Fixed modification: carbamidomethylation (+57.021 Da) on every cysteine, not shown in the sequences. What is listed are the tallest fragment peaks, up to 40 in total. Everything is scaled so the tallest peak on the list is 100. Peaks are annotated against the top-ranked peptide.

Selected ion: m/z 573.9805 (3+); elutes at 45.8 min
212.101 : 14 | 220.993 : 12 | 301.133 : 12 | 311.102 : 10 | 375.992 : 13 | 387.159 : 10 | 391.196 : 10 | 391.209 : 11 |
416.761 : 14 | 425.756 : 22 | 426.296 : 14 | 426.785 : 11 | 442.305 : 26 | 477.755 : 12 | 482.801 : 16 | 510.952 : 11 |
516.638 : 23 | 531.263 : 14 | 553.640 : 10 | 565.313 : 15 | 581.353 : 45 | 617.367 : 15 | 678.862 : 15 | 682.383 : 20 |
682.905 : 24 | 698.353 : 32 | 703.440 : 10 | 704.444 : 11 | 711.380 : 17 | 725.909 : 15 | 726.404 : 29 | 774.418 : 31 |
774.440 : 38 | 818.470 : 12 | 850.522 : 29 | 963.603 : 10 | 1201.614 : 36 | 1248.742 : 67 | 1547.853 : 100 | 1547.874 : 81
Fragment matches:
- 416.761: y(7)-18^2
- 425.756: y(7)^2
- 442.305: y(4)-18
- 581.353: y(10)^2
- 682.383: y(12)^2
- 703.440: y(6)
- 725.909: y(13)^2
- 774.418: y(14)^2
- 850.522: y(7)
- 963.603: y(8)
- 1248.742: y(11)
- 1547.853: y(14)
Peptide matches:
#1 ATPSDSPTIFDKIISK [high, 90%]
Mods: none
Precursor error: +6.2 ppm
Bond coverage: 8 of 15
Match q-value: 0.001
Order not fixed by the main ion series: A1-T2, P7-T8, D11-K16

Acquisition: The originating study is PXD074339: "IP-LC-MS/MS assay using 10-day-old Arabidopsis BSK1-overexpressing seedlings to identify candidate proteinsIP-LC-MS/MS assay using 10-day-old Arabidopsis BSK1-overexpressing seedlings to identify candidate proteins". Sample from Arabidopsis thaliana. Proteins were digested with trypsin. Spectra from timsTOF Pro, fragmentation method CID.